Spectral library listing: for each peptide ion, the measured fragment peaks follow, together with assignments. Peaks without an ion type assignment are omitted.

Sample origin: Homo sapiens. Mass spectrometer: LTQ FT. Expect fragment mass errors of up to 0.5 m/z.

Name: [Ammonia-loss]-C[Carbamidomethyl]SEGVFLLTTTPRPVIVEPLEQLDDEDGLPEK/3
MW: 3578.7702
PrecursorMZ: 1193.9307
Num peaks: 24
373.23 13 y(3)
543.46 4 y(5)
663.29 3 b(6)
776.34 6 b(7)
889.42 11 b(8)
913.38 5 y(16)^2+
970.17 4 y(17)^2+
1017.57 3 y(9)
1130.49 5 y(10)
1174.45 30 b(11)-H2O
1175.61 10 b(11)-H2O iso1
1245.42 14 y(22)^2+
1282.34 6 b(23)^2+
1295.81 3 y(23)^2+
1346.48 32 y(24)^2+
1402.74 5 y(25)^2+
1445.73 5 b(13)
1523.90 3 y(27)-H2O^2+
1532.97 5 y(27)^2+
1604.57 100 b(29)^2+
1641.82 3 b(15)
1642.67 3 b(15) iso1
1726.67 4 y(15)
1853.93 5 b(17)
Match confidence: 99%

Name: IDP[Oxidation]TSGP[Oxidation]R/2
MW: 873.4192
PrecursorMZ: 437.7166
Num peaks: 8
323.58 3 y(6)^2+
342.11 13 b(3)
381.25 12 y(7)^2+
428.67 100 precursor-H2O^2+
533.28 21 y(5)
646.32 3 y(6)
682.22 3 b(7)-H2O
761.44 3 y(7)
Match confidence: 98%

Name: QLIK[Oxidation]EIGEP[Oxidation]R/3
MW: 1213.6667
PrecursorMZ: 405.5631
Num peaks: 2
487.06 18 y(8)^2+
543.80 100 y(9)^2+
Match confidence: 95%